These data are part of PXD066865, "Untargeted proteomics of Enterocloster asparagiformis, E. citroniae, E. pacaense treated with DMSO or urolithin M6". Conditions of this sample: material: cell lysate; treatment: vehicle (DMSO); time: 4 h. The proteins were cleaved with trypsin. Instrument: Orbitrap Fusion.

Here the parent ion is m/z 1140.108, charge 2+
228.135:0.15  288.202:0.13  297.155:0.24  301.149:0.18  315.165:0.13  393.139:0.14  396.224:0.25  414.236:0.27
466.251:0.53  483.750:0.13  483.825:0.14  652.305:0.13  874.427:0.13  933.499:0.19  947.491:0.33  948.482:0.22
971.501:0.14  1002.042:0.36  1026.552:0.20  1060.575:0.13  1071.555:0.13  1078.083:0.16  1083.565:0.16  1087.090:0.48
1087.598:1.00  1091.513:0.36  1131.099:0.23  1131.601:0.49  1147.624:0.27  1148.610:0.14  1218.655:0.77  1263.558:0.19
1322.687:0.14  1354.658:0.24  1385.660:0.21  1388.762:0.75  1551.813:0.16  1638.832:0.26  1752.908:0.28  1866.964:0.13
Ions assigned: 228.14 = b2, 297.16 = b3-H2O, 301.15 = internal-NSV, 315.17 = b3, 396.22 = b4-H2O, 414.24 = b4, 874.43 = b8-NH3, 933.50 = y17++, 947.49 = y8, 948.48 = b9, 1026.55 = y19++, 1060.58 = y9, 1083.57 = y20++, 1131.10 = precursor-H2O++, 1131.60 = precursor-NH3++, 1147.62 = y10, 1218.66 = y11, 1388.76 = y13, 1551.81 = y14, 1638.83 = y15, 1752.91 = y16
Candidates:
1. INSVLNSYGIASIEEAEKITK, 0.99
Modified residues: none
Share of listed intensity explained: 54%
Bond coverage: 13 of 20
Order not fixed by the main ion series: E14-K21